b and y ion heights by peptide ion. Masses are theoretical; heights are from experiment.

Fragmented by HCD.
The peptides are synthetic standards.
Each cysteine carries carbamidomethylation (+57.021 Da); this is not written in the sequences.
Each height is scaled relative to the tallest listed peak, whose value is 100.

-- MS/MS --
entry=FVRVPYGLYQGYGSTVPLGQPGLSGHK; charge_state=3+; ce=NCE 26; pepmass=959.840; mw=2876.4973
mz=147.113 | intensity=2 | id=y1 / mz=247.144 | intensity=1 | id=b2 / mz=284.172 | intensity=2 | id=y2 /
mz=341.193 | intensity=2 | id=y3 / mz=348.195 | intensity=2 | id=y7(2+) / mz=403.245 | intensity=4 | id=b3 /
mz=428.225 | intensity=4 | id=y4 / mz=466.771 | intensity=2 | id=b8(2+) / mz=502.314 | intensity=8 | id=b4 /
mz=541.309 | intensity=2 | id=y5 / mz=545.804 | intensity=39 | id=y11(2+) / mz=548.303 | intensity=2 | id=b9(2+) /
mz=595.338 | intensity=6 | id=y12(2+) / mz=598.331 | intensity=3 | id=y6 / mz=612.332 | intensity=4 | id=b10(2+) /
mz=640.843 | intensity=9 | id=b11(2+) / mz=695.383 | intensity=39 | id=y7 / mz=717.889 | intensity=1 | id=y15(2+) /
mz=722.375 | intensity=9 | id=b12(2+) / mz=750.885 | intensity=9 | id=b13(2+) / mz=762.430 | intensity=4 | id=b6 /
mz=794.401 | intensity=5 | id=b14(2+) / mz=819.451 | intensity=3 | id=b7 / mz=823.442 | intensity=4 | id=y8 /
mz=827.931 | intensity=7 | id=y17(2+) / mz=844.925 | intensity=4 | id=b15(2+) / mz=880.464 | intensity=18 | id=y9 /
mz=894.459 | intensity=7 | id=b16(2+) / mz=932.535 | intensity=15 | id=b8 / mz=993.548 | intensity=4 | id=y10 /
mz=1090.600 | intensity=100 | id=y11 / mz=1095.599 | intensity=9 | id=b9 / mz=1189.669 | intensity=6 | id=y12 /
mz=1223.657 | intensity=9 | id=b10 / mz=1225.647 | intensity=2 | id=b23(2+) / mz=1280.679 | intensity=8 | id=b11 /
mz=1290.716 | intensity=3 | id=y13 / mz=1434.770 | intensity=5 | id=y15 / mz=1443.742 | intensity=3 | id=b12 /
mz=1787.911 | intensity=6 | id=b16

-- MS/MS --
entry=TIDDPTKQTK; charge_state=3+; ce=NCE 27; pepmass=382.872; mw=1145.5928
mz=147.113 | intensity=24 | id=y1 / mz=215.139 | intensity=9 | id=b2 / mz=248.160 | intensity=5 | id=y2 /
mz=351.711 | intensity=100 | id=y6(2+) / mz=376.219 | intensity=9 | id=y3 / mz=409.224 | intensity=21 | id=y7(2+) /
mz=466.738 | intensity=78 | id=y8(2+) / mz=504.314 | intensity=5 | id=y4 / mz=523.280 | intensity=33 | id=y9(2+) /
mz=605.362 | intensity=13 | id=y5 / mz=702.414 | intensity=29 | id=y6 / mz=817.441 | intensity=5 | id=y7 /
mz=932.468 | intensity=4 | id=y8

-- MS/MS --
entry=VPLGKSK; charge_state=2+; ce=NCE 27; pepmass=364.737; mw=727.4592
mz=147.113 | intensity=2 | id=y1 / mz=197.128 | intensity=6 | id=b2 / mz=234.145 | intensity=2 | id=y2 /
mz=266.676 | intensity=1 | id=y5(2+) / mz=315.203 | intensity=100 | id=y6(2+) / mz=362.240 | intensity=1 | id=y3 /
mz=419.261 | intensity=17 | id=y4 / mz=532.345 | intensity=26 | id=y5 / mz=629.398 | intensity=29 | id=y6

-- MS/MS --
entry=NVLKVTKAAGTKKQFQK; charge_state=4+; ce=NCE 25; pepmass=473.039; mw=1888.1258
mz=147.113 | intensity=8 | id=y1 / mz=214.119 | intensity=12 | id=b2 / mz=275.171 | intensity=1 | id=y2 /
mz=275.653 | intensity=2 | id=y4(2+) / mz=327.203 | intensity=2 | id=b3 / mz=328.206 | intensity=1 | id=b10(3+) /
mz=339.700 | intensity=3 | id=y5(2+) / mz=345.870 | intensity=1 | id=y9(3+) / mz=369.549 | intensity=3 | id=y10(3+) /
mz=403.748 | intensity=1 | id=y6(2+) / mz=412.247 | intensity=3 | id=y11(3+) / mz=427.777 | intensity=2 | id=b8(2+) /
mz=445.930 | intensity=3 | id=y12(3+) / mz=447.286 | intensity=12 | id=b13(3+) / mz=454.272 | intensity=2 | id=y7(2+) /
mz=478.952 | intensity=7 | id=y13(3+) / mz=482.782 | intensity=7 | id=y8(2+) / mz=518.301 | intensity=13 | id=y9(2+) /
mz=521.651 | intensity=10 | id=y14(3+) / mz=550.298 | intensity=2 | id=y4 / mz=553.819 | intensity=18 | id=y10(2+) /
mz=559.345 | intensity=100 | id=y15(3+) / mz=581.681 | intensity=2 | id=b16(3+) / mz=592.368 | intensity=15 | id=y16(3+) /
mz=617.867 | intensity=2 | id=y11(2+) / mz=668.391 | intensity=6 | id=y12(2+) / mz=678.393 | intensity=1 | id=y5 /
mz=717.925 | intensity=13 | id=y13(2+) / mz=781.972 | intensity=1 | id=y14(2+)

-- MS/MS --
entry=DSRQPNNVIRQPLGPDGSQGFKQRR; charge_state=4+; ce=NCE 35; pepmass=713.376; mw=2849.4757
mz=175.119 | intensity=46 | id=y1 / mz=203.066 | intensity=4 | id=b2 / mz=230.143 | intensity=2 | id=y3(2+) /
mz=294.190 | intensity=1 | id=y4(2+) / mz=331.220 | intensity=1 | id=y2 / mz=349.664 | intensity=2 | id=b6(2+) /
mz=359.167 | intensity=17 | id=b3 / mz=367.725 | intensity=3 | id=y5(2+) / mz=396.235 | intensity=5 | id=y6(2+) /
mz=406.686 | intensity=7 | id=b7(2+) / mz=456.220 | intensity=7 | id=b8(2+) / mz=460.265 | intensity=2 | id=y7(2+) /
mz=487.226 | intensity=7 | id=b4 / mz=503.781 | intensity=1 | id=y8(2+) / mz=514.943 | intensity=2 | id=y14(3+) /
mz=532.291 | intensity=100 | id=y9(2+) / mz=587.374 | intensity=1 | id=y4 / mz=589.805 | intensity=2 | id=y10(2+) /
mz=590.813 | intensity=14 | id=b10(2+) / mz=609.663 | intensity=2 | id=y16(3+) / mz=638.331 | intensity=6 | id=y11(2+) /
mz=647.357 | intensity=4 | id=y17(3+) / mz=654.842 | intensity=12 | id=b11(2+) / mz=666.842 | intensity=18 | id=y12(2+) /
mz=680.380 | intensity=18 | id=y18(3+) / mz=687.347 | intensity=2 | id=b19(3+) / mz=703.368 | intensity=4 | id=b12(2+) /
mz=718.394 | intensity=3 | id=y19(3+) / mz=723.384 | intensity=5 | id=y13(2+) / mz=756.409 | intensity=3 | id=y20(3+) /
mz=759.910 | intensity=7 | id=b13(2+) / mz=771.910 | intensity=32 | id=y14(2+) / mz=788.421 | intensity=16 | id=b14(2+) /
mz=788.760 | intensity=32 | id=y21(3+) / mz=791.464 | intensity=2 | id=y6 / mz=812.365 | intensity=9 | id=b7 /
mz=831.446 | intensity=8 | id=y22(3+) / mz=835.940 | intensity=7 | id=y15(2+) / mz=836.948 | intensity=12 | id=b15(2+) /
mz=892.795 | intensity=8 | id=b24(3+) / mz=894.461 | intensity=31 | id=b16(2+) / mz=911.433 | intensity=6 | id=b8 /
mz=922.972 | intensity=5 | id=b17(2+) / mz=966.488 | intensity=3 | id=b18(2+) / mz=1024.517 | intensity=3 | id=b9

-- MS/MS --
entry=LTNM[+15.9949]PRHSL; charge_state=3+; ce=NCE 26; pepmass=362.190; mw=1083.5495
mz=110.071 | intensity=6 | id=imm(H) / mz=132.102 | intensity=15 | id=y1 / mz=219.134 | intensity=36 | id=y2 /
mz=356.193 | intensity=8 | id=y3 / mz=378.695 | intensity=10 | id=y6(2+) / mz=435.716 | intensity=24 | id=y7(2+) /
mz=477.235 | intensity=21 | id=b8(2+) / mz=486.240 | intensity=72 | id=y8(2+) / mz=609.347 | intensity=100 | id=y5 /
mz=756.382 | intensity=11 | id=y6

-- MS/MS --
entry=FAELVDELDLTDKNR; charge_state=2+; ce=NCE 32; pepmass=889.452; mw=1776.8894
mz=175.119 | intensity=7 | id=y1 / mz=219.113 | intensity=56 | id=b2 / mz=289.162 | intensity=9 | id=y2 /
mz=348.155 | intensity=97 | id=b3 / mz=417.257 | intensity=34 | id=y3 / mz=461.239 | intensity=40 | id=b4 /
mz=487.767 | intensity=2 | id=y8(2+) / mz=532.284 | intensity=13 | id=y4 / mz=552.288 | intensity=4 | id=y9(2+) /
mz=560.308 | intensity=8 | id=b5 / mz=609.802 | intensity=11 | id=y10(2+) / mz=633.331 | intensity=21 | id=y5 /
mz=659.336 | intensity=12 | id=y11(2+) / mz=675.335 | intensity=5 | id=b6 / mz=715.878 | intensity=16 | id=y12(2+) /
mz=746.416 | intensity=34 | id=y6 / mz=780.399 | intensity=18 | id=y13(2+) / mz=804.377 | intensity=5 | id=b7 /
mz=815.918 | intensity=12 | id=y14(2+) / mz=861.442 | intensity=42 | id=y7 / mz=917.461 | intensity=2 | id=b8 /
mz=974.527 | intensity=34 | id=y8 / mz=1032.488 | intensity=2 | id=b9 / mz=1103.569 | intensity=32 | id=y9 /
mz=1218.596 | intensity=100 | id=y10 / mz=1317.664 | intensity=57 | id=y11 / mz=1430.749 | intensity=14 | id=y12 /
mz=1559.791 | intensity=5 | id=y13 / mz=1630.828 | intensity=1 | id=y14

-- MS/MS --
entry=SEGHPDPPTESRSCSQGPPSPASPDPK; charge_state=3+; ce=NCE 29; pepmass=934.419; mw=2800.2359
mz=147.113 | intensity=5 | id=y1 / mz=244.166 | intensity=100 | id=y2 / mz=411.162 | intensity=54 | id=b4 /
mz=456.245 | intensity=7 | id=y4 / mz=543.277 | intensity=4 | id=y5 / mz=623.242 | intensity=59 | id=b6 /
mz=711.367 | intensity=5 | id=y7 / mz=877.910 | intensity=6 | id=y17(2+) / mz=992.505 | intensity=4 | id=y10 /
mz=1045.945 | intensity=8 | id=b20(2+) / mz=1049.526 | intensity=3 | id=y11 / mz=1090.008 | intensity=81 | id=y21(2+) /
mz=1134.470 | intensity=4 | id=b11 / mz=1147.521 | intensity=3 | id=y22(2+) / mz=1173.506 | intensity=5 | id=b23(2+) /
mz=1196.048 | intensity=30 | id=y23(2+) / mz=1279.546 | intensity=40 | id=b25(2+)

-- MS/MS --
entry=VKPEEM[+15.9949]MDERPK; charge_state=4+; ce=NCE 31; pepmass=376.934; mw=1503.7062
mz=147.113 | intensity=17 | id=y1 / mz=228.171 | intensity=5 | id=b2 / mz=244.166 | intensity=24 | id=y2 /
mz=265.158 | intensity=38 | id=y4(2+) / mz=292.158 | intensity=4 | id=b5(2+) / mz=322.672 | intensity=12 | id=y5(2+) /
mz=388.192 | intensity=12 | id=y6(2+) / mz=400.267 | intensity=27 | id=y3 / mz=421.190 | intensity=4 | id=b10(3+) /
mz=461.710 | intensity=5 | id=y7(2+) / mz=529.309 | intensity=100 | id=y4 / mz=590.752 | intensity=4 | id=y9(2+) /
mz=631.281 | intensity=16 | id=b10(2+) / mz=639.279 | intensity=13 | id=y10(2+) / mz=644.336 | intensity=100 | id=y5 /
mz=775.377 | intensity=31 | id=y6

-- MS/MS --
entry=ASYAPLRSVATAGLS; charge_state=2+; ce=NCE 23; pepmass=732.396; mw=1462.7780
mz=106.050 | intensity=1 | id=y1 / mz=159.076 | intensity=2 | id=b2 / mz=219.134 | intensity=15 | id=y2 /
mz=276.155 | intensity=10 | id=y3 / mz=322.140 | intensity=21 | id=b3 / mz=347.193 | intensity=12 | id=y4 /
mz=393.177 | intensity=26 | id=b4 / mz=448.240 | intensity=11 | id=y5 / mz=473.261 | intensity=1 | id=b9(2+) /
mz=490.230 | intensity=1 | id=b5 / mz=508.780 | intensity=3 | id=b10(2+) / mz=519.277 | intensity=7 | id=y6 /
mz=536.311 | intensity=8 | id=y11(2+) / mz=559.304 | intensity=12 | id=b11(2+) / mz=571.830 | intensity=5 | id=y12(2+) /
mz=594.822 | intensity=12 | id=b12(2+) / mz=603.314 | intensity=1 | id=b6 / mz=618.346 | intensity=1 | id=y7 /
mz=623.333 | intensity=100 | id=b13(2+) / mz=653.362 | intensity=2 | id=y13(2+) / mz=679.875 | intensity=27 | id=b14(2+) /
mz=696.878 | intensity=1 | id=y14(2+) / mz=705.378 | intensity=1 | id=y8 / mz=759.415 | intensity=4 | id=b7 /
mz=846.447 | intensity=2 | id=b8 / mz=861.479 | intensity=2 | id=y9 / mz=945.515 | intensity=12 | id=b9 /
mz=974.563 | intensity=1 | id=y10 / mz=1016.552 | intensity=16 | id=b10 / mz=1071.616 | intensity=26 | id=y11 /
mz=1117.600 | intensity=13 | id=b11 / mz=1142.653 | intensity=3 | id=y12 / mz=1188.637 | intensity=14 | id=b12 /
mz=1245.659 | intensity=38 | id=b13 / mz=1305.716 | intensity=1 | id=y13 / mz=1358.743 | intensity=1 | id=b14